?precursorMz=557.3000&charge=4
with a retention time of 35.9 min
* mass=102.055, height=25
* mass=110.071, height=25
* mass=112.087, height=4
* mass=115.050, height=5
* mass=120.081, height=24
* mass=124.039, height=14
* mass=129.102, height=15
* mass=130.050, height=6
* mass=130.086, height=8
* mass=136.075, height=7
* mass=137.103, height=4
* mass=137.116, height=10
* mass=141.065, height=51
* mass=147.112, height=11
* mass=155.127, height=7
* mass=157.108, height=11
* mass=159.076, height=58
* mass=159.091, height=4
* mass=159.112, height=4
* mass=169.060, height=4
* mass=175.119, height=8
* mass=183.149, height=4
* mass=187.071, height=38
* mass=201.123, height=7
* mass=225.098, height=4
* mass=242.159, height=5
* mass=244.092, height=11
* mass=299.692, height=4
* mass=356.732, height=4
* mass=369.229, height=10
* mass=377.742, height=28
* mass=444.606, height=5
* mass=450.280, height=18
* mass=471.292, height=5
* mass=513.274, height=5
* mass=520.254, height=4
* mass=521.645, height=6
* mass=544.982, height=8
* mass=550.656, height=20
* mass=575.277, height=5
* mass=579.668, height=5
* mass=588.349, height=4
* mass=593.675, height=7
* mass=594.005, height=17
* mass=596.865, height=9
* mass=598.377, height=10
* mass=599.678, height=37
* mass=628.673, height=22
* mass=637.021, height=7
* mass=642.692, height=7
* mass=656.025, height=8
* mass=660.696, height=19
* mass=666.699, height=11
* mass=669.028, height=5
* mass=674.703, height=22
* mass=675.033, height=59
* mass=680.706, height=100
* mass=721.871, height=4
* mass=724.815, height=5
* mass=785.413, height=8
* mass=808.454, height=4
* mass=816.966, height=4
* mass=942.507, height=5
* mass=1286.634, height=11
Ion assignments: [(175.119, "y1 +R"), (130.086, "y3+++ +RG"), (598.377, "y5 +PI"), (299.692, "y5++"), (377.742, "y6++ +R"), (596.865, "y10++"), (450.280, "y11+++ +R"), (521.645, "y13+++ +VD"), (550.656, "y14+++ +S"), (599.678, "y15+++ +F"), (642.692, "y16+++ +E"), (680.706, "y18+++ +GG"), (187.071, "b2 +GE"), (244.092, "b3 +G"), (157.108, "y1-H2O"), (369.229, "y6-NH3++"), (588.349, "y10-NH3++"), (816.966, "y14-NH3++"), (169.060, "b2-H2O"), (159.076, "a2"), (115.050, "int. GG"), (102.055, "E immonium"), (112.087, "R-NH3 immonium"), (120.081, "F immonium")]
Leading candidate: GEGGEFSVDRPIIDRPIRGR
Probability correct: 0.99
Other candidates: n/a
Modifications: none; Error: +2.0 ppm; Protein match: SERPINE1 mRNA-binding protein 1 (SERBP1, Q8NC51); Protein positions: 146-165; Taxon: Homo sapiens; Measured neutral mass: 2225.171 Da

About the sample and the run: Species: Homo sapiens. Sample details: strain: HEK293; material: cells; extract: total proteome; method: SILAC labelling; fraction: 07. Enzyme: trypsin. Fragmentation method: HCD.